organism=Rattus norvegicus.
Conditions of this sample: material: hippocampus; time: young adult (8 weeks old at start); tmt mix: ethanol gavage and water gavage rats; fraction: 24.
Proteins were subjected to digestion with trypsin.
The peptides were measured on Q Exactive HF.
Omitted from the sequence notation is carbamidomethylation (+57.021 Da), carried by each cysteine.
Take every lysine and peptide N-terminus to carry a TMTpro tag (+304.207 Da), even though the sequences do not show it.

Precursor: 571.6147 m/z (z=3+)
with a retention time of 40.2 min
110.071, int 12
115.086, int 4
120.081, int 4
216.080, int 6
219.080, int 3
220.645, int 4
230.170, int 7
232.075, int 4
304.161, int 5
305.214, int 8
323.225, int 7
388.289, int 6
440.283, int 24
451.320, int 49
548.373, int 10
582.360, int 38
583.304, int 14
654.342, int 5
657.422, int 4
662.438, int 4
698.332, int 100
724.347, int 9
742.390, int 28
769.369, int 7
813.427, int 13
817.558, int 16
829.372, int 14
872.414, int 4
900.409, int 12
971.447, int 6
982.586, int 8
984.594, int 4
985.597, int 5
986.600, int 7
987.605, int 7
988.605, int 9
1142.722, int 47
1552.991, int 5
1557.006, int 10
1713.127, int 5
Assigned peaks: 451.32 y1 +K | 582.36 y2 +M | 742.39 y3 +C | 813.43 y4 +A | 583.30 b2 +YD | 698.33 b3 +D | 829.37 b4 +M | 900.41 b5 +A | 971.45 b6 +A | 440.28 a1 | 872.41 a5 | 232.08 int(AC) | 305.21 tag ion
Peptide call: YDDMAACMK
Probability: 99%
Theoretical neutral mass: 1711.8229 Da
Cleavages seen: 7 of 8
From protein: 14-3-3 protein zeta/delta (Ywhaz, P63102)
Protein positions: 19-27
Organism: Rattus norvegicus